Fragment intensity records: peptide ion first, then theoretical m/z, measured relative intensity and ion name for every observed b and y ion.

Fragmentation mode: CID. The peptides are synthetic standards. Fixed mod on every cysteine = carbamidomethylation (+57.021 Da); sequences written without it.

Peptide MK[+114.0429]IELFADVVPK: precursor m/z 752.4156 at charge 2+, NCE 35
244.166 28 y2
314.687 5 y6(2+)
343.234 12 y3
374.186 33 b2
388.221 3 y7(2+)
438.736 2 b6(2+)
442.302 15 y4
444.763 5 y8(2+)
474.255 4 b7(2+)
487.270 42 b3
557.329 18 y5
565.826 7 y10(2+)
581.302 4 b9(2+)
616.312 52 b4
628.366 23 y6
630.836 18 b10(2+)
679.363 16 b11(2+)
686.895 24 y11(2+)
729.396 78 b5
775.435 42 y7
876.465 18 b6
888.519 37 y8
947.502 16 b7
1017.562 65 y9
1062.529 31 b8
1130.646 100 y10
1161.597 21 b9
1260.666 76 b10
1357.718 10 b11

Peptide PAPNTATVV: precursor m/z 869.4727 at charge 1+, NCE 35
380.193 9 b4
481.241 9 b5
552.278 33 b6
653.325 21 b7
701.383 100 y7
752.394 90 b8
772.420 3 y8

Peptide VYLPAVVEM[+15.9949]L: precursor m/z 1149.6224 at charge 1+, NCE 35
376.223 2 b3
408.180 2 y3
507.248 4 y4
544.313 6 b5
606.317 7 y5
643.381 36 b6
742.450 31 b7
774.407 100 y7
871.492 23 b8
887.491 42 y8
1018.528 52 b9

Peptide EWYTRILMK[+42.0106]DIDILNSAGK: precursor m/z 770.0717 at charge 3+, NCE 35
275.171 6 y3
295.169 1 y6(2+)
362.203 6 y4
368.674 3 b5(2+)
425.216 2 b6(2+)
465.766 6 y9(2+)
476.246 34 y5
479.193 3 b3
481.758 6 b7(2+)
523.280 5 y10(2+)
547.279 10 b8(2+)
580.240 5 b4
589.330 39 y6
608.333 12 y11(2+)
632.331 17 b9(2+)
673.853 31 y12(2+)
689.845 100 b10(2+)
702.414 31 y7
730.395 12 y13(2+)
736.341 8 b5
746.387 65 b11(2+)
786.937 12 y14(2+)
803.900 43 b12(2+)
817.441 99 y8
849.425 7 b6
860.442 51 b13(2+)
864.987 10 y15(2+)
915.511 11 y16(2+)
916.984 42 b14(2+)
930.525 28 y9
962.509 8 b7
974.006 24 b15(2+)
997.043 21 y17(2+)
1017.522 23 b16(2+)
1045.552 10 y10
1053.040 23 b17(2+)
1081.551 25 b18(2+)
1090.083 4 y18(2+)
1093.550 10 b8
1215.658 3 y11
1263.655 8 b9
1346.698 2 y12
1378.682 2 b10
1491.766 2 b11

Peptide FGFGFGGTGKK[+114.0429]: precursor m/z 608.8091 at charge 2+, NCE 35
205.097 5 b2
261.156 20 y1
352.166 8 b3
389.251 6 y2
404.719 3 y7(2+)
409.187 15 b4
433.230 3 y8(2+)
446.272 22 y3
478.735 2 b10(2+)
506.764 42 y9(2+)
535.275 11 y10(2+)
547.320 14 y4
556.255 26 b5
661.363 100 y6
670.298 2 b7
771.346 3 b8
808.431 28 y7
828.367 2 b9
865.453 40 y8
956.462 19 b10
1012.521 4 y9
1069.542 2 y10

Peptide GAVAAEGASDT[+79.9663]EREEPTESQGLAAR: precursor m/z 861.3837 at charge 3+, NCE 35
244.153 1 y5(2+)
246.156 1 y2
299.171 5 b4
308.182 1 y6(2+)
317.193 13 y3
351.698 2 y7(2+)
370.208 6 b5
416.220 3 y8(2+)
430.277 8 y4
466.743 4 y9(2+)
487.299 19 y5
499.251 19 b6
515.270 70 y10(2+)
556.273 12 b7
579.791 11 y11(2+)
615.357 16 y6
627.310 18 b8
644.312 6 y12(2+)
648.267 10 b13(2+)
702.389 33 y7
712.788 8 b14(2+)
714.342 24 b9
722.363 22 y13(2+)
777.309 61 b15(2+)
786.884 33 y14(2+)
825.836 27 b16(2+)
829.369 79 b10
831.432 16 y8
876.360 11 b17(2+)
877.391 6 y15(2+)
932.480 14 y9
934.905 18 y16(2+)
940.881 19 b18(2+)
978.421 33 y17(2+)
984.397 8 b19(2+)
1010.383 7 b11
1013.939 9 y18(2+)
1029.532 51 y10
1042.450 100 y19(2+)
1048.426 16 b20(2+)
1076.937 15 b21(2+)
1106.971 23 y20(2+)
1133.479 31 b22(2+)
1139.425 6 b12
1142.490 38 y21(2+)
1158.575 5 y11
1168.998 16 b23(2+)
1178.008 35 y22(2+)
1204.516 7 b24(2+)
1227.543 7 y23(2+)
1263.061 5 y24(2+)
1287.618 3 y12
1295.526 5 b13
1424.569 2 b14
1443.719 2 y13
1553.612 17 b15

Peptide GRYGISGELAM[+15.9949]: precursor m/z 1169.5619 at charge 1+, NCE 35
377.193 2 b3
434.215 1 b4
547.299 5 b5
623.271 2 y6
634.331 8 b6
691.352 5 b7
736.355 2 y7
820.395 68 b8
933.479 13 b9
956.439 7 y9
1004.516 100 b10
1112.541 2 y10

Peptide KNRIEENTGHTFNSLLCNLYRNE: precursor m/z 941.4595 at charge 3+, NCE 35
399.246 5 b3
418.204 20 y3
484.716 4 y7(2+)
493.257 2 b8(2+)
512.330 5 b4
521.767 1 b9(2+)
541.258 1 y8(2+)
581.268 52 y4
590.297 43 b10(2+)
597.800 1 y9(2+)
640.821 17 b11(2+)
641.373 38 b5
694.352 20 y5
698.338 4 y11(2+)
714.355 23 b12(2+)
770.416 23 b6
771.376 56 b13(2+)
771.872 16 y12(2+)
808.395 37 y6
814.892 27 b14(2+)
822.396 5 y13(2+)
871.434 74 b15(2+)
884.458 17 b7
890.925 16 y14(2+)
919.436 49 y15(2+)
927.977 48 b16(2+)
968.425 100 y7
969.960 14 y16(2+)
985.506 11 b8
1007.992 23 b17(2+)
1026.981 12 y17(2+)
1042.528 27 b9
1065.013 19 b18(2+)
1081.510 85 y8
1091.503 19 y18(2+)
1121.555 52 b19(2+)
1156.024 9 y19(2+)
1179.587 16 b10
1194.594 58 y9
1203.087 49 b20(2+)
1212.566 6 y20(2+)
1280.634 7 b11
1281.626 51 y10
1290.617 9 y21(2+)
1338.159 2 b22(2+)
1347.638 6 y22(2+)
1395.669 38 y11
1427.703 2 b12
1542.737 25 y12
1628.778 2 b14
1643.785 19 y13

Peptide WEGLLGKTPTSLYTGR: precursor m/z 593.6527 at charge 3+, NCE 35
316.129 14 b2
333.188 5 y3
373.151 4 b3
447.738 7 y8(2+)
486.235 11 b4
496.251 26 y4
498.261 6 y9(2+)
542.295 3 b10(2+)
562.309 4 y10(2+)
599.319 3 b5
609.336 5 y5
642.353 8 b12(2+)
647.362 55 y12(2+)
656.340 2 b6
696.367 8 y6
703.904 7 y13(2+)
723.885 17 b13(2+)
732.414 100 y14(2+)
774.409 2 b14(2+)
784.435 2 b7
797.415 10 y7
885.483 4 b8
894.468 9 y8
995.516 4 y9

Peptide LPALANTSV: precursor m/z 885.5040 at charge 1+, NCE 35
282.181 23 b3
306.166 2 y3
395.265 27 b4
420.209 5 y4
466.302 71 b5
491.246 14 y5
580.345 65 b6
604.330 38 y6
675.367 12 y7
681.393 100 b7
768.425 79 b8
772.420 41 y8

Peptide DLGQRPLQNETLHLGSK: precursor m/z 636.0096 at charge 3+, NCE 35
229.118 4 b2
291.166 2 y3
378.224 2 y7(2+)
390.722 1 b7(2+)
404.250 3 y4
414.198 1 b4
454.751 3 b8(2+)
499.767 4 y9(2+)
511.773 2 b9(2+)
541.309 9 y5
563.796 1 y10(2+)
570.299 6 b5
576.294 9 b10(2+)
620.338 2 y11(2+)
626.818 18 b11(2+)
654.393 6 y6
668.865 6 y12(2+)
683.360 2 b12(2+)
746.915 13 y13(2+)
751.889 8 b13(2+)
755.441 16 y7
780.436 5 b7
808.431 6 b14(2+)
810.944 8 y14(2+)
836.942 3 b15(2+)
839.455 100 y15(2+)
880.458 5 b16(2+)
884.484 4 y8
908.495 5 b8
998.527 8 y9
1151.580 1 b10

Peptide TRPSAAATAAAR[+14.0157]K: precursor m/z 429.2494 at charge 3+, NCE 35
129.582 1 b2(2+)
230.156 4 y4(2+)
258.156 4 b2
265.674 7 y5(2+)
292.661 4 b6(2+)
316.198 13 y6(2+)
317.230 2 y2
328.180 6 b7(2+)
351.716 10 y7(2+)
378.704 12 b8(2+)
387.235 3 y8(2+)
388.267 11 y3
414.222 11 b9(2+)
422.754 100 y9(2+)
442.241 1 b4
449.741 1 b10(2+)
459.304 26 y4
485.259 2 b11(2+)
513.278 8 b5
514.796 12 y11(2+)
530.341 18 y5
570.318 8 b12(2+)
584.315 12 b6
631.389 9 y6
655.352 13 b7
702.426 2 y7
756.400 3 b8
827.437 1 b9